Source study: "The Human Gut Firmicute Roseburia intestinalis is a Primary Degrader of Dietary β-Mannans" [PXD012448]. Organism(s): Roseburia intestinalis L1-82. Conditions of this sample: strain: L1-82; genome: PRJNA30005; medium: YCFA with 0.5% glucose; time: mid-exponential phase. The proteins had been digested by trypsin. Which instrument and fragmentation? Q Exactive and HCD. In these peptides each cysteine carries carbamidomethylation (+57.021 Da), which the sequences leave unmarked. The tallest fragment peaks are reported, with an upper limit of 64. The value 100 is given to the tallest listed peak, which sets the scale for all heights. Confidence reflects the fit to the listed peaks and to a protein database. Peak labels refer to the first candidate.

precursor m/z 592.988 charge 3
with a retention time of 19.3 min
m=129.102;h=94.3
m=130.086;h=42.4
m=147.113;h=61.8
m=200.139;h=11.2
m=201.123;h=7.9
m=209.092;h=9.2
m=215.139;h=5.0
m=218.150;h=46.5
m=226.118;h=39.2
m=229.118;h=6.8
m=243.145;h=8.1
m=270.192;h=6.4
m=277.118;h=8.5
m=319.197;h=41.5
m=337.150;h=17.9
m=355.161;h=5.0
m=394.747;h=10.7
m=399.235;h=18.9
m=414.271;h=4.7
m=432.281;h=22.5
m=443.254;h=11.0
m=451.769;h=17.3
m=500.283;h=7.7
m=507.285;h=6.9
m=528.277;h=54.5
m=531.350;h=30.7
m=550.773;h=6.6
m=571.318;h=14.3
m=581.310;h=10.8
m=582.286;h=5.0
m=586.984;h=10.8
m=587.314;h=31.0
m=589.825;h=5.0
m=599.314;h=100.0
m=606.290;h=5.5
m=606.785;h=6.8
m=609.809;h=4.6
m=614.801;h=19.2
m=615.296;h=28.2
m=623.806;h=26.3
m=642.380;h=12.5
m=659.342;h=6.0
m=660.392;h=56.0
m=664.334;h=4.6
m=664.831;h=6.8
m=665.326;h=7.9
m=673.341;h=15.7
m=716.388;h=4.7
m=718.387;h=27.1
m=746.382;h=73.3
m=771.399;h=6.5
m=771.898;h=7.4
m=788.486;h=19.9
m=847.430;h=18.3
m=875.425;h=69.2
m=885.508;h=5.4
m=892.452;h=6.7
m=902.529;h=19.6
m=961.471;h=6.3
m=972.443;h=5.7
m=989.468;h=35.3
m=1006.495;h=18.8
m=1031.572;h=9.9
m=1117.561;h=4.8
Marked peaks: y1-H2O 129.102 | y1-NH3 130.086 | y1 147.113 | y2-H2O 200.139 | y2-NH3 201.123 | internal LT 215.139 | y2 218.150 | internal EV 229.118 | internal NK 243.145 | b2 270.192 | internal FE 277.118 | y3 319.197 | y7++ 394.747 | b3 399.235 | y4-H2O 414.271 | y4 432.281 | y8-NH3++ 443.254 | y8++ 451.769 | a4 500.283 | y9-H2O++ 507.285 | b4 528.277 | y5 531.350 | b9-NH3++ 550.773 | a5 571.318 | b5-H2O 581.310 | b5-NH3 582.286 | prec-H2O+++ 586.984 | prec-NH3+++ 587.314 | y10++ 589.825 | b5 599.314 | b10-H2O++ 614.801 | b10-NH3++ 615.296 | b10++ 623.806 | y6-H2O 642.380 | y6 660.392 | b11-H2O++ 664.334 | b11-NH3++ 664.831 | b11++ 673.341 | a6 718.387 | b6 746.382 | b13-H2O++ 771.399 | b13-NH3++ 771.898 | y7 788.486 | a7 847.430 | b7 875.425 | y8-NH3 885.508 | y8 902.529 | a8 961.471 | b8-NH3 972.443 | b8 989.468 | y9 1031.572 | b9 1117.561
Proposed peptide: RLEEAFENKEVLTAK
Assignment confidence: 99%
Alternatives: none close
Formula: C78H129N21O26
Explained intensity: 90%
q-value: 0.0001
Source protein: 30S ribosomal protein S1 (rps1, C7GDH9)
Precursor neutral mass: 1775.942 Da
Stretches of unproven order: R1-L2